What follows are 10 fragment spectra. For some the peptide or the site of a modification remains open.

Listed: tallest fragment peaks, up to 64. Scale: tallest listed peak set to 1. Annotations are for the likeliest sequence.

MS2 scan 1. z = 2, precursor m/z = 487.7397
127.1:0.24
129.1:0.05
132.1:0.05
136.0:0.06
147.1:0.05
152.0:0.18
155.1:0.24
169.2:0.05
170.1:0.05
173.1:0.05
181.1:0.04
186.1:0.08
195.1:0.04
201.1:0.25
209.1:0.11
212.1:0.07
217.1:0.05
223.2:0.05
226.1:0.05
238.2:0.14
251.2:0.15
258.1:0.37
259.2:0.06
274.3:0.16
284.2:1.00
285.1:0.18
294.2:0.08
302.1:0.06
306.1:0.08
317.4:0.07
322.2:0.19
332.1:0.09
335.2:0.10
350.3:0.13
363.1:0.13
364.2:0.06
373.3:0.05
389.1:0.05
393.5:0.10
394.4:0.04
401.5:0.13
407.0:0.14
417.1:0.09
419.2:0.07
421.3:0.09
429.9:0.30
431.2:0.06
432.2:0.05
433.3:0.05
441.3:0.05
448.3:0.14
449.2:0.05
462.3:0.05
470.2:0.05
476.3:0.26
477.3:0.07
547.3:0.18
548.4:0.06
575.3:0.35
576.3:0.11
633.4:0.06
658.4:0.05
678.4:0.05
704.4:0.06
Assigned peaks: 132.1 [y1], 155.1 [b2], 226.1 [b3], 363.1 [b4], 476.3 [b5], 575.3 [b6], 201.1 [y2-H3PO4], 302.1 [y3-H3PO4], 658.4 [b7-H2O], 127.1 [a2], 477.3 [b5 13C], 576.3 [b6 13C]
ID: GPAHLVTS[+79.9663]L, probable, 95%

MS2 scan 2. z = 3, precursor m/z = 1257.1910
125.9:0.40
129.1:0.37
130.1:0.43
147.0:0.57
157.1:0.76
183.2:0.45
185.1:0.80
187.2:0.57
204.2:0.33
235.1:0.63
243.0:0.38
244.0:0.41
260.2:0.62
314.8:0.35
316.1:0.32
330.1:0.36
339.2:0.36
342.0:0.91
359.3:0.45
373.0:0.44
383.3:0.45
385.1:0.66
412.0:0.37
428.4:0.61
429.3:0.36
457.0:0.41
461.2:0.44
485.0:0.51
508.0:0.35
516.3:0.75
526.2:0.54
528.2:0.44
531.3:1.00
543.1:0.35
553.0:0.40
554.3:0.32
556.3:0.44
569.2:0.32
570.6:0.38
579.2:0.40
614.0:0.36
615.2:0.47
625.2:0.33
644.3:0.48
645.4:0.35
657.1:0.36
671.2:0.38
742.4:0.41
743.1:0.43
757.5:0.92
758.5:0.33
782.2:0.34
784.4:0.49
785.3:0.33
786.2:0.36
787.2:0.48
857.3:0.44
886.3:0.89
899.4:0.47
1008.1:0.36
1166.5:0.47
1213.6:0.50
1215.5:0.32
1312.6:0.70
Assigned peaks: none made
ID: unknown

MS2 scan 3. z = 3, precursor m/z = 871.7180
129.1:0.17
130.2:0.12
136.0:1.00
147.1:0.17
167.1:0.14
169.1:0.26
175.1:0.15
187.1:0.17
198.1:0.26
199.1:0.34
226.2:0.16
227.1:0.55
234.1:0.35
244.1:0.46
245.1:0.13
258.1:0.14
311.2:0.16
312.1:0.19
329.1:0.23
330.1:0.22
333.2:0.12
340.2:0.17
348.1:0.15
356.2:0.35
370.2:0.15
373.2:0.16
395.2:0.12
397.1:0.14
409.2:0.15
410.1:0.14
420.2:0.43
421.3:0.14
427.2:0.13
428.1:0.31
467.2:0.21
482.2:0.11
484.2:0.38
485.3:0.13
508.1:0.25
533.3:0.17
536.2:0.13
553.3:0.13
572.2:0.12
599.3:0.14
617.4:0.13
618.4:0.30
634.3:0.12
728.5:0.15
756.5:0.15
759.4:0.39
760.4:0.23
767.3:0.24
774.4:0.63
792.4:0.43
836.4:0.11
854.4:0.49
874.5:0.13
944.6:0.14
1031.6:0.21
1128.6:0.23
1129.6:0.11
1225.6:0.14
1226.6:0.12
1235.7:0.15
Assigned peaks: 147.1 [y1], 234.1 [y2], 333.2 [y3], 420.2 [y4], 533.3 [y5], 759.4 [y7], 944.6 [y9], 1031.6 [y10], 1128.6 [y11], 187.1 [b2], 244.1 [b3], 129.1 [y1-H2O], 599.3 [y12-H3PO4^2+], 169.1 [b2-H2O], 226.2 [b3-H2O], 329.1 [a4], 421.3 [y4 13C], 760.4 [y7 13C], 1129.6 [y11 13C]
ID: EGGLPEEQSLT[+79.9663]PS[+79.9663]PSANPEISVSK, uncertain, 60% / EGGLPEEQS[+79.9663]LTPS[+79.9663]PSANPEISVSK, outside chance, 30% / EGGLPEEQS[+79.9663]LT[+79.9663]PSPSANPEISVSK, outside chance, 5%
Too few site-determining ions to place the modification firmly.

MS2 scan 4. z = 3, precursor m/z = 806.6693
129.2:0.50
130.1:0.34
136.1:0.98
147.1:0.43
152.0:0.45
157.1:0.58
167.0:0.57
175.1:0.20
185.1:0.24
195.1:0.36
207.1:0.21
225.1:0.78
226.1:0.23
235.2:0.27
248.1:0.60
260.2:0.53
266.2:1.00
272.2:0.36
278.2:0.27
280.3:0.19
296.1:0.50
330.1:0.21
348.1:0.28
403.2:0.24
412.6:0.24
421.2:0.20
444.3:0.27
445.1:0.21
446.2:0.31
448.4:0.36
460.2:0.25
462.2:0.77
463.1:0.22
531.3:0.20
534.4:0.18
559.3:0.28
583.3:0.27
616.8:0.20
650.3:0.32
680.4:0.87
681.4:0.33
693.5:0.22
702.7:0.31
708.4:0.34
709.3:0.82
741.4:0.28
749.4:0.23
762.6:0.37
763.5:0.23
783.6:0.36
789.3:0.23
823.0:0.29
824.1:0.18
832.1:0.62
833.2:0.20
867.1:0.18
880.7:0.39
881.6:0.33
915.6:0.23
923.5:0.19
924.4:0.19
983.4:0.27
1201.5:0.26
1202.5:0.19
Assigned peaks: 147.1 [y1], 260.2 [y2], 446.2 [y4], 583.3 [y5], 680.4 [y6], 650.3 [y11^2+], 783.6 [y13^2+], 708.4 [y18^3+], 225.1 [b2], 296.1 [b3], 1201.5 [y11-H3PO4], 207.1 [b2-H2O], 278.2 [b3-H2O], 462.2 [b5-H3PO4], 559.3 [b6-H3PO4], 280.3 [b6-H3PO4^2+], 463.1 [b5-H3PO4 13C], 681.4 [y6 13C], 1202.5 [y11-H3PO4 13C]
ID: HSAPS[+79.9663]PPVS[+79.9663]VGS[+79.9663]EEHPHSVLK, secure, 98%

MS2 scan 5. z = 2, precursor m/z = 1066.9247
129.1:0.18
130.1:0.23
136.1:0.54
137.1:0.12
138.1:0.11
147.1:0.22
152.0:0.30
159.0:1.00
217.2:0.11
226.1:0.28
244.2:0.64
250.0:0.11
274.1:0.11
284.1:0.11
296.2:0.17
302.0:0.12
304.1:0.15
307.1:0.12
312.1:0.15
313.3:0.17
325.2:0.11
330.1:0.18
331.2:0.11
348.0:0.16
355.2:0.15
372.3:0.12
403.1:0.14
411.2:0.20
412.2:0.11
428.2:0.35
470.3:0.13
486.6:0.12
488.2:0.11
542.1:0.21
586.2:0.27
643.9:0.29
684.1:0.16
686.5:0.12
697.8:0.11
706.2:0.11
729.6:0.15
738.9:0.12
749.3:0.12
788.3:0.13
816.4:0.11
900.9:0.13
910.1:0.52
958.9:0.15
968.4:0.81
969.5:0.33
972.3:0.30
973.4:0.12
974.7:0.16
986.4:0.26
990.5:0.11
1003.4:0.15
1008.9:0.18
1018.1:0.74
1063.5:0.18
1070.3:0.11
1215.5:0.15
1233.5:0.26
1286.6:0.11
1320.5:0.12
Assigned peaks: 147.1 [y1], 244.2 [y2], 411.2 [y3], 1070.3 [y10], 958.9 [y18^2+], 217.2 [b2], 403.1 [b3], 749.3 [b7], 1063.5 [b10], 129.1 [y1-H2O], 130.1 [y1-NH3], 226.1 [y2-H2O], 313.3 [y3-H3PO4], 428.2 [y4-H3PO4], 586.2 [y6-H3PO4], 788.3 [y8-H3PO4], 972.3 [y10-H3PO4], 1215.5 [y12-H3PO4], 1286.6 [y13-H3PO4], 910.1 [y18-H3PO4^2+], 1018.1 [prec-H3PO4^2+], 159.0 [immonium W]
ID: TDWSSGDASRPSSDSADS[+79.9663]PK, probable, 90% / TDWSSGDASRPSSDS[+79.9663]ADSPK, outside chance, 5%
Too few site-determining ions to place the modification firmly.

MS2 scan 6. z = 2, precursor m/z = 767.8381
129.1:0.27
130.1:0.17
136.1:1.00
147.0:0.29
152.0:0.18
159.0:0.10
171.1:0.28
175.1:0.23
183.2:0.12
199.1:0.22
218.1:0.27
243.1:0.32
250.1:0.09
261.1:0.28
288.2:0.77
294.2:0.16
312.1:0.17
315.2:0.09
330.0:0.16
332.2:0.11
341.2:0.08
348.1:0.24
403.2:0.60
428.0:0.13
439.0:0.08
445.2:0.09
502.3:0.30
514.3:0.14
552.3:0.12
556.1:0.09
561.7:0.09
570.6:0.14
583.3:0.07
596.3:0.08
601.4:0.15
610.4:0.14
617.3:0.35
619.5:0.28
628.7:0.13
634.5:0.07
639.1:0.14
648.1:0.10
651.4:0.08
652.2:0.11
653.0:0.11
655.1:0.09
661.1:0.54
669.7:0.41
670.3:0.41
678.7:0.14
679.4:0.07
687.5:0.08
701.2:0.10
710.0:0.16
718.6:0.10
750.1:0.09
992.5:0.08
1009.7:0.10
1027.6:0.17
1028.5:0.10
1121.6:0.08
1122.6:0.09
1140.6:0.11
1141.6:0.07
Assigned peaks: 147.0 [y1], 218.1 [y2], 332.2 [y3], 445.2 [y4], 199.1 [b2], 312.1 [b3], 502.3 [b8^2+], 129.1 [y1-H2O], 315.2 [y3-NH3], 514.3 [y5-H2O], 601.4 [y6-H3PO4], 294.2 [b3-H2O], 992.5 [b9-H3PO4], 610.4 [b11-H3PO4^2+], 171.1 [a2]
ID: TPLS[+79.9663]NSRS[+79.9663]SLNAK, outside chance, 20% / TPLSNS[+79.9663]RS[+79.9663]SLNAK, outside chance, 15% / TPLS[+79.9663]NSRSS[+79.9663]LNAK, outside chance, 15% / TPLSNS[+79.9663]RSS[+79.9663]LNAK, outside chance, 15% / anything else, outside chance, 35%
Too few site-determining ions to place the modification firmly.

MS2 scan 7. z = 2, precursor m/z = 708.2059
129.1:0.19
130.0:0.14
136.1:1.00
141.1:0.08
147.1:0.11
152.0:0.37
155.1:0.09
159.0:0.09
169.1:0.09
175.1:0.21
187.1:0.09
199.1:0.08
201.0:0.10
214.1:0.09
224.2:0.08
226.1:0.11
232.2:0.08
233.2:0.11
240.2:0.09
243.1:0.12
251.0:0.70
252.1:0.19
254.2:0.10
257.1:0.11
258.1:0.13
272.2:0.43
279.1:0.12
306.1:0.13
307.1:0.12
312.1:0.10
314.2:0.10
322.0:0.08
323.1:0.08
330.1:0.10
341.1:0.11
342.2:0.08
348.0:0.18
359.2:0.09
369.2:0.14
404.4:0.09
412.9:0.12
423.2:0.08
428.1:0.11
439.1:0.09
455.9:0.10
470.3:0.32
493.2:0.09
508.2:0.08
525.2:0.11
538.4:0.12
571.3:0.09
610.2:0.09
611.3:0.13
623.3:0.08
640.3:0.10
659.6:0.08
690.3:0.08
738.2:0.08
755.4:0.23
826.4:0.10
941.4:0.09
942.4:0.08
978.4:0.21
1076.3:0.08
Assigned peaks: 175.1 [y1], 272.2 [y2], 439.1 [y3], 279.1 [b2], 254.2 [y2-H2O], 341.1 [y3-H3PO4], 623.3 [y5-H3PO4], 738.2 [y6-H3PO4], 251.0 [a2], 423.2 [a4], 136.1 [immonium Y]
ID: DYDGEDS[+79.9663]DS[+79.9663]PR, secure, 99%

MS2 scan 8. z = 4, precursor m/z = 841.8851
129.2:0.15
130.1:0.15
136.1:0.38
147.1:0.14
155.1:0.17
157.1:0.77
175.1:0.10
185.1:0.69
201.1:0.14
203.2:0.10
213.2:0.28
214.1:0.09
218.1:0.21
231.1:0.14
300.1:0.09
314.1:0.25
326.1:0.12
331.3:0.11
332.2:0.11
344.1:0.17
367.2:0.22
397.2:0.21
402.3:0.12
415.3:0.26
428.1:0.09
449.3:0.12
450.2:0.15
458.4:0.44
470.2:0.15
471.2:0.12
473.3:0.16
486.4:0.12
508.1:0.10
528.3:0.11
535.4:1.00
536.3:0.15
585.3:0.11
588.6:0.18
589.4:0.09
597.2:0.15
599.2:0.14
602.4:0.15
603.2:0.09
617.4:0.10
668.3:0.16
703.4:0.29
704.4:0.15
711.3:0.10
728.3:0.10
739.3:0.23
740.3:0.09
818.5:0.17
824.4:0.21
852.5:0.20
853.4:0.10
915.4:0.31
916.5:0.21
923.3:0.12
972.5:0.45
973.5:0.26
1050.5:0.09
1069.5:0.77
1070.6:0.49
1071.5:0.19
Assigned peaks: none made
ID: unknown

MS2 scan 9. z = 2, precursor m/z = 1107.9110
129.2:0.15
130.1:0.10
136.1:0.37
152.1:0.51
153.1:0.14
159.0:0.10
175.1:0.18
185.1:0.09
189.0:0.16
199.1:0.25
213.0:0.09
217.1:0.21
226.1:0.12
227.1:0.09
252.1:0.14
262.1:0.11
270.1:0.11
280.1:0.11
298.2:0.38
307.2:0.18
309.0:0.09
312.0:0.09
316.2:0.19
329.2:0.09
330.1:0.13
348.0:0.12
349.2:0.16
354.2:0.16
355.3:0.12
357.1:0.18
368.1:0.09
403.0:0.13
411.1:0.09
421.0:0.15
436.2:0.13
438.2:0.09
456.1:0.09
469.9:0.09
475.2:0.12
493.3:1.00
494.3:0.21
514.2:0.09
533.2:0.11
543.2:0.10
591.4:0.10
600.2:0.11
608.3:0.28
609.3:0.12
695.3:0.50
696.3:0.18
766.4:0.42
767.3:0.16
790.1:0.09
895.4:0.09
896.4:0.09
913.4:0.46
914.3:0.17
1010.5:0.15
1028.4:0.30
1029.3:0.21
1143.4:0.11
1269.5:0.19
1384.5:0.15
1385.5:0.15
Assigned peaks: 175.1 [y1], 262.1 [y2], 349.2 [y3], 436.2 [y4], 493.3 [y5], 608.3 [y6], 695.3 [y7], 766.4 [y8], 913.4 [y9], 1028.4 [y10], 1143.4 [y11], 217.1 [b2], 316.2 [b3], 895.4 [y9-H2O], 896.4 [y9-NH3], 1010.5 [y10-H2O], 1269.5 [y13-H3PO4], 1384.5 [y14-H3PO4], 199.1 [b2-H2O], 298.2 [b3-H2O], 494.3 [y5 13C], 609.3 [y6 13C], 696.3 [y7 13C], 767.3 [y8 13C], 914.3 [y9 13C], 1029.3 [y10 13C], 1385.5 [y14-H3PO4 13C]
ID: ESVASMGADS[+79.9663]GDDFASDGSSSR, favoured, 80% / ESVAS[+79.9663]MGADSGDDFASDGSSSR, outside chance, 15%
Too few site-determining ions to place the modification firmly.

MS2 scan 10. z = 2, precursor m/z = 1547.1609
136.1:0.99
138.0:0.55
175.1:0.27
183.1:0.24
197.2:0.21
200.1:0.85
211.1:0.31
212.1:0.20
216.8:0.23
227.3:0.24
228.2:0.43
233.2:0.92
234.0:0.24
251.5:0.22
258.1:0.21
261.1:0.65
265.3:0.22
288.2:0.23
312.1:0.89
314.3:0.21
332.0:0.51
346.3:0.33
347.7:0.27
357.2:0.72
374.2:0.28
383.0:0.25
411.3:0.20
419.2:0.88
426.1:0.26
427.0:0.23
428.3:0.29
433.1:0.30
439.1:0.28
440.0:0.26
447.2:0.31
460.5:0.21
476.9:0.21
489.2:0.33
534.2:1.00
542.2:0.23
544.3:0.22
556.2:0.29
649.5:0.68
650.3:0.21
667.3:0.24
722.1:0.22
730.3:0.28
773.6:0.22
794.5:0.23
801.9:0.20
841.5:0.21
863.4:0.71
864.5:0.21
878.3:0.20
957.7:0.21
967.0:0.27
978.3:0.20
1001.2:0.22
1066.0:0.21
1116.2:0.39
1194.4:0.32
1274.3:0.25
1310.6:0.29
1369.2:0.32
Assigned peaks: none made
ID: unknown

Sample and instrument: Species: Mus musculus. Measured on Orbitrap Fusion Lumos. MS2 resolution: low (0.5 m/z tolerance).